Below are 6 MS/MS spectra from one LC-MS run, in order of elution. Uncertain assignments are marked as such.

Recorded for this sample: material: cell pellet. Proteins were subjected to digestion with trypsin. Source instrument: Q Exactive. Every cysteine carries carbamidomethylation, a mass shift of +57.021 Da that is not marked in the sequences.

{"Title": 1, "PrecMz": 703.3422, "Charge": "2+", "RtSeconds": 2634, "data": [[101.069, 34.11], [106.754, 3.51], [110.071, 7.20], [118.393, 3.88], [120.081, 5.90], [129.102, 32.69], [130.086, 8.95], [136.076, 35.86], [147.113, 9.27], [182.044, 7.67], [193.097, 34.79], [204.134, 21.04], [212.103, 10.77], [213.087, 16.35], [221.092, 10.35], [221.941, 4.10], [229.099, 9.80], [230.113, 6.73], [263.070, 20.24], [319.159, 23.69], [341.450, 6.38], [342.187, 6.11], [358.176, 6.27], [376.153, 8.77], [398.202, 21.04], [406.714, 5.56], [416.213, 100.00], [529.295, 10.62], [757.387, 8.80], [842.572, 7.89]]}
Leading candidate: GYQTQAPMLPN[Deamidated]GK
Confidence in the match: 0.99
Labelled peaks: imm Q 101.069; y1-H2O 129.102; y1-NH3 130.086; imm Y 136.076; y1 147.113; a2 193.097; y2 204.134; internal QT-H2O 212.103; internal PN[Deamidated] 213.087; b2 221.092; internal PM 229.099; internal QT 230.113; y3 319.159; y4-H2O 398.202; y4 416.213; y5 529.295; y7 757.387

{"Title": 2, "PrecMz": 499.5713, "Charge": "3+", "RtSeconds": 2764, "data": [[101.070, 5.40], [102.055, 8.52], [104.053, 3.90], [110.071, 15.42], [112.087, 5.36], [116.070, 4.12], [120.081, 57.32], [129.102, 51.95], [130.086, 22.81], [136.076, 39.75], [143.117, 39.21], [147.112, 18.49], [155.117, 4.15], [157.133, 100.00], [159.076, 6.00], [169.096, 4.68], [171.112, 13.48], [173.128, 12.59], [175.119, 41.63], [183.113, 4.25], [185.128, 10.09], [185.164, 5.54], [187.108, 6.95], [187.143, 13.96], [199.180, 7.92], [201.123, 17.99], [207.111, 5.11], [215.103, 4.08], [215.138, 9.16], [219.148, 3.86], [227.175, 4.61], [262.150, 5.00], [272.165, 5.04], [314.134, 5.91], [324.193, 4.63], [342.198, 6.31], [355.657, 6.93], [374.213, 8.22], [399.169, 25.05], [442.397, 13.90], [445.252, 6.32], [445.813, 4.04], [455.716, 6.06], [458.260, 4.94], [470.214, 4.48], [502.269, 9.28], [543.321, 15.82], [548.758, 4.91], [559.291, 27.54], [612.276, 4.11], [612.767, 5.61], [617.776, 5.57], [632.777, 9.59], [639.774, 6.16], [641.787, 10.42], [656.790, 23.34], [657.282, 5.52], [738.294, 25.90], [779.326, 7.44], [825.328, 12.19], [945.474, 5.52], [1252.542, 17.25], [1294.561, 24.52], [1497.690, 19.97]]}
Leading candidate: AISEIGESLGGAAQR, carrying a calcium ion in place of two protons (+37.947 Da) at an undetermined site
Confidence in the match: 0.90
Labelled peaks: imm Q 101.070; imm E 102.055; imm R-NH3 112.087; a2 157.133; y1 175.119; b2 185.128; b3 272.165; y3 374.213; y4 445.252; y5 502.269; y6 559.291; y13^2+ 656.790; b7 738.294; b8 825.328; y10 945.474; y13-H2O 1294.561

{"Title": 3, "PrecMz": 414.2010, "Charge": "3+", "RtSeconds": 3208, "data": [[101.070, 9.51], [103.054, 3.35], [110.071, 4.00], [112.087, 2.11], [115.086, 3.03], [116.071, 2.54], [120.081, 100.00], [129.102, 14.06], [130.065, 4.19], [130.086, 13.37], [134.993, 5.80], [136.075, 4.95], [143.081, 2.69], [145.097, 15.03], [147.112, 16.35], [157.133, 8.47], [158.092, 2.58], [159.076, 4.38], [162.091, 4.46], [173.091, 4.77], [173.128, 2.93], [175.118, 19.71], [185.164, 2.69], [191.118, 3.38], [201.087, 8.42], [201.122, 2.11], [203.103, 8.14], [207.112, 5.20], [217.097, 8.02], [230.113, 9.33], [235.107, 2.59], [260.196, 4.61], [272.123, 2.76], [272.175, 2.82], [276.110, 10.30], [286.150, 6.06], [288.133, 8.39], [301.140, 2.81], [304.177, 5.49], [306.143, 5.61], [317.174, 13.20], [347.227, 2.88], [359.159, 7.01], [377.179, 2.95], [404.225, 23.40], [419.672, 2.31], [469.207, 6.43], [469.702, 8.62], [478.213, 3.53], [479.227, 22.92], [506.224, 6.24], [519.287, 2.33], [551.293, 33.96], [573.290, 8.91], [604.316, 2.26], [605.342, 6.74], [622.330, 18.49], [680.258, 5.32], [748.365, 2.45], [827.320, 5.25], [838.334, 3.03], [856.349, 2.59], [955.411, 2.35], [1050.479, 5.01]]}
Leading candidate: TAIVGDEAWIK plus a calcium ion in place of two protons (+37.947 Da), site not determined
Confidence in the match: 0.90
Labelled peaks: y1-H2O 129.102; y1-NH3 130.086; a2 145.097; y1 147.112; b2 173.091; y2 260.196; y7-H2O^2+ 419.672; y8-H2O^2+ 469.207; y8-NH3^2+ 469.702; y8^2+ 478.213; y7-H2O 838.334; y7 856.349; y8 955.411

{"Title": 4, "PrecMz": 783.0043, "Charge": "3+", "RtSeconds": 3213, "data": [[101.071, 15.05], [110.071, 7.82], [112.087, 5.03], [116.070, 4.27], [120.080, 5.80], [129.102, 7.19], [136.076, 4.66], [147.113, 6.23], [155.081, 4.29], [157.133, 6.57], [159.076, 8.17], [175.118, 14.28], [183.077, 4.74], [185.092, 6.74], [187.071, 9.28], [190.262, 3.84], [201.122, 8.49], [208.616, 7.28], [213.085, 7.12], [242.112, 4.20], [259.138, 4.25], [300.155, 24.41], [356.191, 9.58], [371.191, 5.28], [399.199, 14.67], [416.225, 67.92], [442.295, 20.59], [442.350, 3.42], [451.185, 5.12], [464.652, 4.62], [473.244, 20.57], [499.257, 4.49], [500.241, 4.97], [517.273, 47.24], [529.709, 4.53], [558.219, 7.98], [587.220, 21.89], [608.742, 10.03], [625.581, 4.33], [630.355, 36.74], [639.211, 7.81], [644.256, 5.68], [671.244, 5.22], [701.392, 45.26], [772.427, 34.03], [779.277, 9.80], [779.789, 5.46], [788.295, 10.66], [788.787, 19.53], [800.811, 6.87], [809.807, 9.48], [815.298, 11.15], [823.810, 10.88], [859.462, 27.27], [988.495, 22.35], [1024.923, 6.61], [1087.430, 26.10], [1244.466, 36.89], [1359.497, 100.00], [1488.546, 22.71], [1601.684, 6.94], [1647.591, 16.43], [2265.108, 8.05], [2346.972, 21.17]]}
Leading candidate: ADIAQTFGSGEEDESAAITPSGR and a calcium ion in place of two protons (+37.947 Da), position not fixed by the fragments
Confidence in the match: 0.90
Labelled peaks: imm Q 101.071; imm R-NH3 112.087; imm F 120.080; a2 159.076; y1 175.118; internal PS 185.092; b2 187.071; y4^2+ 208.616; internal PSG 242.112; y5^2+ 259.138; b3 300.155; b4 371.191; y4-NH3 399.199; y4 416.225; y5-NH3 500.241; y5 517.273; y6 630.355; y7 701.392; y8 772.427; y16^2+ 800.811; y9 859.462; y10 988.495; b12 1244.466; b13 1359.497; b14 1488.546

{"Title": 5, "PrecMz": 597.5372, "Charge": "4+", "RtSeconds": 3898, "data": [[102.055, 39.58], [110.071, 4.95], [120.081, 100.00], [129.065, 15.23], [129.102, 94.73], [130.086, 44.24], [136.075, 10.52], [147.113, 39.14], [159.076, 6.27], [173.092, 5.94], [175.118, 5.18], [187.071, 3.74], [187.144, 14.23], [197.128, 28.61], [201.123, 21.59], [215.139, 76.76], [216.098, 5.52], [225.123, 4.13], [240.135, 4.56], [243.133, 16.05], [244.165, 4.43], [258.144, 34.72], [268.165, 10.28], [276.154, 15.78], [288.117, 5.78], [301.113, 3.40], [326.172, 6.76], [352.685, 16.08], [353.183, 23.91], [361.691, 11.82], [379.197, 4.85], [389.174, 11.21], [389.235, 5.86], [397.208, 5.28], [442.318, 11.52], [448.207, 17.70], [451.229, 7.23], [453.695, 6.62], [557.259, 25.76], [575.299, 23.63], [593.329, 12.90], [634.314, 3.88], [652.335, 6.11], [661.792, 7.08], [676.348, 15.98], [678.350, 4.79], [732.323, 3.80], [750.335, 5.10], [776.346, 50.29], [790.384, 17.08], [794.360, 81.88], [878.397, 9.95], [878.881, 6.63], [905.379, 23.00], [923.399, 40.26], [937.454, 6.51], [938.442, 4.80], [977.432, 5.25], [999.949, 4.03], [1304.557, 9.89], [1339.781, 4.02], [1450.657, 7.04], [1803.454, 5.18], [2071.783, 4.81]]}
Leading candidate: EIATLLDEVGGADKFNTGEIEK and a calcium ion in place of two protons (+37.947 Da), position not fixed by the fragments
Confidence in the match: 0.40
Labelled peaks: a1 102.055; imm F 120.081; internal GA 129.065; y1-H2O 129.102; y1-NH3 130.086; y1 147.113; internal TG 159.076; internal AT 173.092; internal AD 187.071; a2 215.139; internal NT 216.098; b2-H2O 225.123; b2 243.133; y2-H2O 258.144; y2 276.154; internal TGE 288.117; internal GGAD 301.113; y3 389.235; b4-H2O 397.208; y5 575.299; y6 676.348; b7-H2O 776.346; y7 790.384; b7 794.360; b8-H2O 905.379; b8 923.399; y8 937.454; b19^2+ 999.949; b13-H2O 1304.557; b14 1450.657

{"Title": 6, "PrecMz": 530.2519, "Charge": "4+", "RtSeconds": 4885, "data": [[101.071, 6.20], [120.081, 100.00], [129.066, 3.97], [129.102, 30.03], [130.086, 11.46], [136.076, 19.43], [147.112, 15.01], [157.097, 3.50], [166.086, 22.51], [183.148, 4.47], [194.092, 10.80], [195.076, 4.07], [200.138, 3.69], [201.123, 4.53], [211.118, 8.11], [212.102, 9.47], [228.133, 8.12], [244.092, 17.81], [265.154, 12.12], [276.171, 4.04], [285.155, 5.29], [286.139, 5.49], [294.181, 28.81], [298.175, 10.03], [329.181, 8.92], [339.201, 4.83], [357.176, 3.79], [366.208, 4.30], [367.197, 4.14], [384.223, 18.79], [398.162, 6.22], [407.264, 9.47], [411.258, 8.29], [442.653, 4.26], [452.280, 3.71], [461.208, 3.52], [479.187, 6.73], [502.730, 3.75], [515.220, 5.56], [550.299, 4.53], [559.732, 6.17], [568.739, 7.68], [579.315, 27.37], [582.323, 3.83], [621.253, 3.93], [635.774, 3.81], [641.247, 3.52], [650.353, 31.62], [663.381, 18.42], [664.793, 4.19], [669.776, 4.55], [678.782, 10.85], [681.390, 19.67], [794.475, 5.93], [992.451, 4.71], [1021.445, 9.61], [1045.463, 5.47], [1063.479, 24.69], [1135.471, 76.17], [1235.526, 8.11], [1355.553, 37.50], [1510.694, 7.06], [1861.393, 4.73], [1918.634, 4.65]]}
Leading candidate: NPDAPIFGVADYGIAGDLFK, carrying a calcium ion in place of two protons (+37.947 Da) at an undetermined site
Confidence in the match: 0.90
Labelled peaks: internal AG-CO 101.071; imm F 120.081; internal AG 129.066; y1-H2O 129.102; y1-NH3 130.086; imm Y 136.076; y1 147.112; internal GV 157.097; b2-H2O 194.092; b2-NH3 195.076; b2 212.102; internal GVA 228.133; internal AGD 244.092; y2-H2O 276.171; internal GDL 286.139; y2 294.181; internal IAGD 357.176; b4 398.162; y3 407.264; y5 579.315; y6 650.353; b11 1135.471; b13 1355.553; y14 1510.694